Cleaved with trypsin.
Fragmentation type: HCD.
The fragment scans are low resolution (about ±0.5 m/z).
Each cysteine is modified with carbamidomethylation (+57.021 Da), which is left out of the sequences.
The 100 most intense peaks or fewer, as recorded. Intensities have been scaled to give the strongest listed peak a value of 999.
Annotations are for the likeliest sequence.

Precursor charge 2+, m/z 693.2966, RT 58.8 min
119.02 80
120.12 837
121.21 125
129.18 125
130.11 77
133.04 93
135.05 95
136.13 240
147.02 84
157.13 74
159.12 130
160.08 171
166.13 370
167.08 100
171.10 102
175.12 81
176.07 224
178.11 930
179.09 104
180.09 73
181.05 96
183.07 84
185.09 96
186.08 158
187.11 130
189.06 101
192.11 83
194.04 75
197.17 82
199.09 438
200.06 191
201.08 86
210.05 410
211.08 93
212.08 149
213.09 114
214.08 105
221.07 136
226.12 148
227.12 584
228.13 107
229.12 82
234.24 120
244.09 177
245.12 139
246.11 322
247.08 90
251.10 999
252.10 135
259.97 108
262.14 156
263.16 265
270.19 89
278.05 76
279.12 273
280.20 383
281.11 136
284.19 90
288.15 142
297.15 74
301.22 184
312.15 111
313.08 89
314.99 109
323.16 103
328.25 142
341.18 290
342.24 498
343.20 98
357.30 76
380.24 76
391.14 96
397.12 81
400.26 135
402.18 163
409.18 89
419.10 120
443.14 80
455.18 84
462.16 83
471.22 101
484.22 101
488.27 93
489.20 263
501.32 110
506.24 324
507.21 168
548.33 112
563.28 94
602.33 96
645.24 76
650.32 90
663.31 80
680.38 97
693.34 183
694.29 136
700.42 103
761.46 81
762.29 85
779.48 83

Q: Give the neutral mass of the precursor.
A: Evaluating 2 × (m/z − 1.00728) gives 1384.579 Da.

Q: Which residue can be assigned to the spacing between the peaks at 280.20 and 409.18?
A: Peak-to-peak difference 128.98; matches glutamate (E), residue mass 129.04.

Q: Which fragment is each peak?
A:
166.13 y_1
280.20 y_2
409.18 y_3
506.24 y_4
279.12 b_2
380.24 b_3
680.38 b_6
779.48 b_7
419.10 b_4-H2O
663.31 b_6-NH3
762.29 b_7-NH3
251.10 a_2
120.12 F immonium
136.13 Y immonium

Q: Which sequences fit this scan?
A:
1. DYTGENVTPENF, probability 99%

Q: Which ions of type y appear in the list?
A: y1, y2, y3 and y4.

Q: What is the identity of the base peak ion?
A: The ion at m/z 251.10 is a_2, corresponding to the first 2 residues (DY), charge 1+, minus CO.

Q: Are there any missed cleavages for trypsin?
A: Zero missed sites.